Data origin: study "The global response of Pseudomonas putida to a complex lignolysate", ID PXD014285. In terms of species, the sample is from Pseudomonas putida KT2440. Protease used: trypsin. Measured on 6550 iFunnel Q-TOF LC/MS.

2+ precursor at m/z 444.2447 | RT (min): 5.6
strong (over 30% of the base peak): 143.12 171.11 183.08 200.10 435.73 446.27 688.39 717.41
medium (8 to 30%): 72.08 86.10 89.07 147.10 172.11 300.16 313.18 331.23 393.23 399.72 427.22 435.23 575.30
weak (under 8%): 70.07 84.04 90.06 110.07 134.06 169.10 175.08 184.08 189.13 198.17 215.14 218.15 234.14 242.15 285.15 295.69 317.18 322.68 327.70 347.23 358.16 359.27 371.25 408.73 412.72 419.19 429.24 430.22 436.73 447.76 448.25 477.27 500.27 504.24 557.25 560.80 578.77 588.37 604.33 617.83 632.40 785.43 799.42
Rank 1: AQLEDIAK, probability 0.98
Formula: C38H66N10O14; Calculated monoisotopic mass: 886.4760 Da; Precursor mass error: -1.3 ppm; Intensity explained: 50%; From protein: Large ribosomal subunit protein uL11 (rplK, Q88QP5); Residues: 104-111; Precursor neutral mass: 886.475 Da
Fragment ions: 218.15 y2, 331.23 y3, 575.30 y5, 688.39 y6, 408.73 y7^2+, 200.10 b2, 429.24 y4-17, 799.42 y7-17, 399.72 y7-18^2+, 183.08 b2-17, 172.11 a2, 435.23 p-18^2+, 435.73 p-17^2+, 242.15 internal-QL, 300.16 internal-DIA, 86.10 imm L/I